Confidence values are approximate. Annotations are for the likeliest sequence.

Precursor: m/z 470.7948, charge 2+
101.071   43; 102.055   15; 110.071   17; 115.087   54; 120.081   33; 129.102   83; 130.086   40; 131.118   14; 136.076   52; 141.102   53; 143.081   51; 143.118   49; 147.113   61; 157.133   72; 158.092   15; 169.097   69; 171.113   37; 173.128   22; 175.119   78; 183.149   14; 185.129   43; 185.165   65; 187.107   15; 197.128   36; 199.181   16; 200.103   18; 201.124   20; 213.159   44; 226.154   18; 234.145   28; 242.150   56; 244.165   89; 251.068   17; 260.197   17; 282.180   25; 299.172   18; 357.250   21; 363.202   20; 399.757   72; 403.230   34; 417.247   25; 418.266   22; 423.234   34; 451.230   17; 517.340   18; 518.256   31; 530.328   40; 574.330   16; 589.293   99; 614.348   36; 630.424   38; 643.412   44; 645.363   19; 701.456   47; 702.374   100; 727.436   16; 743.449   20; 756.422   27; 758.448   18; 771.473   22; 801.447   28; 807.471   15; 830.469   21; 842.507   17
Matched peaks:
147.113	y1
234.145	y2
418.266	y4
630.424	y6
701.456	y7
399.757	y8^2+
143.081	b2
129.102	y1-H2O
130.086	y1-NH3
115.087	a2
Sequences that fit: {"AAPALVALSK": "almost certain, 99%"}
Molecular formula: C43H77N11O12
Theoretical neutral mass: 939.5753 Da
Mass error: -0.3 ppm
Intensity explained: 22%
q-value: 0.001
Taxon: Chlorella vulgaris
Precursor neutral mass: 939.575 Da
Termini: one end was not made by the enzyme
Order not fixed by the main ion series: L5-V6, A7-L8

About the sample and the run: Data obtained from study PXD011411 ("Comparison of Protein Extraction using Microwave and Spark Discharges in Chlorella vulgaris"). The material is from Chlorella vulgaris. Recorded for this sample: material: whole cells; treatment: spark discharge; extract: pellet; time: directly processed. The peptides come from proteins digested with trypsin. Spectra from Q Exactive, fragmentation method HCD.